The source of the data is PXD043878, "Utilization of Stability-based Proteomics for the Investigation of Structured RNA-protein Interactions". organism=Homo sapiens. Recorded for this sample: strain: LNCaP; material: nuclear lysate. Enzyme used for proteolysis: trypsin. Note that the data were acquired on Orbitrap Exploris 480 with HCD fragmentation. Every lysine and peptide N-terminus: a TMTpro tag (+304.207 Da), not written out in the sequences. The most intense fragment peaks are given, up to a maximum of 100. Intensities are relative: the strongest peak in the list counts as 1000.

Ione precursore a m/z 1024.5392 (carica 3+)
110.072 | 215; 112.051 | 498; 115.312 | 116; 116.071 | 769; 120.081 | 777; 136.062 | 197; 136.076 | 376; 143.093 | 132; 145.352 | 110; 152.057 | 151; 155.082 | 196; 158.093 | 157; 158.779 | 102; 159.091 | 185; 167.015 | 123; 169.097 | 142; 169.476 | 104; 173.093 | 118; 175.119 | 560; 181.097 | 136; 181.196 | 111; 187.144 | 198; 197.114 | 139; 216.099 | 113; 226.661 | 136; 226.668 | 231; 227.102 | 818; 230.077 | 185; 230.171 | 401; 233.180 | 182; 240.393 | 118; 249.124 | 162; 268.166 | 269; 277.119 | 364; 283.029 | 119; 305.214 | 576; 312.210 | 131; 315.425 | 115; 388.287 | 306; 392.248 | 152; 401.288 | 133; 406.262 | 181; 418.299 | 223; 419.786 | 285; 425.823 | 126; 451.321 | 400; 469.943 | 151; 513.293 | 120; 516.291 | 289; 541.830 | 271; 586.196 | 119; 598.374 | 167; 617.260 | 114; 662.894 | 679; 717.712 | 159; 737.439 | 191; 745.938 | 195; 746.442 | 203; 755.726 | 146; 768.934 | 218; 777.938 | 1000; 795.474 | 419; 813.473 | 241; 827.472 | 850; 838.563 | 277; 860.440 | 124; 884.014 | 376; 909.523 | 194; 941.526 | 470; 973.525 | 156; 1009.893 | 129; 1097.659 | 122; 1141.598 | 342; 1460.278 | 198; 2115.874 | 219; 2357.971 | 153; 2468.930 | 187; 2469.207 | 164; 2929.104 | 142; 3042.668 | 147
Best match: TKPM[Oxidation]LETEVLDNDGGGLATIFEP (near certain)
Chemical formula: C123[13C]14H221N27[15N]4O45S
Calculated monoisotopic mass: 3070.6030 Da
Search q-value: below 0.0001
From protein: Exportin-5 (XPO5, Q9HAV4)
Species: Homo sapiens
Peak labels: 777.938 is b8++, 827.472 is b9++, 227.102 is y2-H2O+, 120.081 is immonium F, 116.071 is y1+, 662.894 is b6++, 305.214 is cleaved tag, 941.526 is b11++, 884.014 is b10++, 1141.598 is b16++, 419.786 is b2++, 838.563 is b2+, 541.830 is b4++, 768.934 is b8-H2O++, 230.077 is internal-DGG, 406.262 is b1+, 598.374 is b5++